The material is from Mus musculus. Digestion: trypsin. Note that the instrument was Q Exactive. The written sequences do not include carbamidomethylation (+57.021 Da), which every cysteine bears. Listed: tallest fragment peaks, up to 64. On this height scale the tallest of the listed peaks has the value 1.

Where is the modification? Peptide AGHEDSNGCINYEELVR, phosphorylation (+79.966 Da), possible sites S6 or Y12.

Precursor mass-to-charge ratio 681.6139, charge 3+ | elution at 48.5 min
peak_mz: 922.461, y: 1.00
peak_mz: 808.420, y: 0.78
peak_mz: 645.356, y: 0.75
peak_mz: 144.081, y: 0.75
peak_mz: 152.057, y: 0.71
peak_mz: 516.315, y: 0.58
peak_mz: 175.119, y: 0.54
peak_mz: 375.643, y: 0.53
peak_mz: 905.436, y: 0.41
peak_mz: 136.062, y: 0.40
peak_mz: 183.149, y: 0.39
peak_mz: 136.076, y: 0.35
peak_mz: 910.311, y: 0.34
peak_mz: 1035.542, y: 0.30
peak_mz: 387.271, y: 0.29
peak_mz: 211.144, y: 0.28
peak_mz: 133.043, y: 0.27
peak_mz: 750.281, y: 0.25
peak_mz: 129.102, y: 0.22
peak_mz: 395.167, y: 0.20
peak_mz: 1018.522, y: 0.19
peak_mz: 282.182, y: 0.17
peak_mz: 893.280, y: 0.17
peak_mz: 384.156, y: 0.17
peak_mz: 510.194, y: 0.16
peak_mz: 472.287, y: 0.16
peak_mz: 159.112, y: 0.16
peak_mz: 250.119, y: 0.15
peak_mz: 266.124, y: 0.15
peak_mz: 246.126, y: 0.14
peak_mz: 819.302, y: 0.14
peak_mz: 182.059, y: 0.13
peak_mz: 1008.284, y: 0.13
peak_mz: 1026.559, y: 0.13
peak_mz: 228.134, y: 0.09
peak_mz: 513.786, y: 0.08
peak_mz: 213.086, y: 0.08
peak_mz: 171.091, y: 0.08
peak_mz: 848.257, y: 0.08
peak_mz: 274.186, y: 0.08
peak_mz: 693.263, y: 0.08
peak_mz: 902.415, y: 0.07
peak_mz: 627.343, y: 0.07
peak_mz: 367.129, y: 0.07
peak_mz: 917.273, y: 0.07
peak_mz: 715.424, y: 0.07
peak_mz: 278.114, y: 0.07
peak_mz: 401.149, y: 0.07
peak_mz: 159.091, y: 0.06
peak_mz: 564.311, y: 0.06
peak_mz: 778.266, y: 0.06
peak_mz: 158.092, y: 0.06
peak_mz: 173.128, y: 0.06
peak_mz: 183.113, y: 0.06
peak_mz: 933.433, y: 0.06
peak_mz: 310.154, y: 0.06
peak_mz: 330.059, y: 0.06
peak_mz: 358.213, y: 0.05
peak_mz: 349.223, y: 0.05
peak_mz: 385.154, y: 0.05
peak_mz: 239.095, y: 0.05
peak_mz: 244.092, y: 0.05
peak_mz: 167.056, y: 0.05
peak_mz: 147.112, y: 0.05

S6 accounts for y6 at 808.420, y7 at 922.461 and y8 at 1035.542, which Y12 cannot do. Site = S6; peptide = AGHEDS[Phospho]NGCINYEELVR.

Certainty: very high, 99%
Ions assigned: 922.461 y7, 808.420 y6, 645.356 y5, 516.315 y4, 175.119 y1, 375.643 b8-H3PO4++, 905.436 y7-NH3, 136.076 immonium Y, 910.311 b9-H3PO4, 1035.542 y8, 387.271 y3, 133.043 immonium C(cam), 750.281 b8-H3PO4, 395.167 b4, 1018.522 y8-NH3, 510.194 b5, 250.119 int NY-CO, 266.124 b3, 1008.284 b9, 228.134 int IN, 848.257 b8, 274.186 y2, 693.263 b7-H3PO4, 627.343 y5-H2O, 278.114 int NY, 158.092 y1-NH3